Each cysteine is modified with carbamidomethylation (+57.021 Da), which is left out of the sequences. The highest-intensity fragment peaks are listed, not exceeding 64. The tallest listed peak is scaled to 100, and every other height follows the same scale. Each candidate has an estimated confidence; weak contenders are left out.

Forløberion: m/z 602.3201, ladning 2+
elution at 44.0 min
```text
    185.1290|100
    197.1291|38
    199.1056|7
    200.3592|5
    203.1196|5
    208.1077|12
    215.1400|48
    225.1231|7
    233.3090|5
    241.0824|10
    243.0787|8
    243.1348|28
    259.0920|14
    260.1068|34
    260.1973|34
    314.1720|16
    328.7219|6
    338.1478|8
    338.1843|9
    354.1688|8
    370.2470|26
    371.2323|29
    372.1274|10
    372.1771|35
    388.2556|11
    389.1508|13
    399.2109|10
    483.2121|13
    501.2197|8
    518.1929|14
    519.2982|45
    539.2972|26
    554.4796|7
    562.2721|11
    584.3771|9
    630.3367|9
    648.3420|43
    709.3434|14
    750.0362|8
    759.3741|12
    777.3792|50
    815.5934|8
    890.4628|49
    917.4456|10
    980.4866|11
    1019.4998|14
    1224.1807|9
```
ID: ALEIEEMQLK, very high, 99%
Elemental formula: C52H90N12O18S
Share of listed intensity explained: 72%
Fragment matches: {"b(2)": 185.1290, "y(6)": 777.3792, "y(7)": 890.4628, "internal-LE-CO": 215.1400, "y(4)": 519.2982, "y(5)": 648.3420, "internal-EIE": 372.1771, "internal-MQ": 260.1068, "y(2)": 260.1973, "y(3)-NH3": 371.2323, "internal-LE": 243.1348, "y(3)-H2O": 370.2470, "b(3)": 314.1720, "internal-EE": 259.0920, "y(8)": 1019.4998, "internal-EEMQ": 518.1929, "internal-EMQ": 389.1508, "y(6)-H2O": 759.3741, "y(3)": 388.2556, "internal-EE-H2O": 241.0824, "y(5)-H2O": 630.3367, "internal-EIEE": 501.2197, "internal-EIE-H2O": 354.1688, "internal-LE-H2O": 225.1231}

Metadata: Sample conditions: organism: Escherichia coli prey with Bdellovibrio bacteriovorus predator; strain: B. bacteriovorus HD100 Δbd0875 on E. coli S17-1; material: empty bdelloplasts enriched by Percoll gradient; genotype: predator deletion of bd0875 (MIDAS adhesin). Peptides were generated by digestion with trypsin. Fragmentation by HCD; spectra measured on Q Exactive.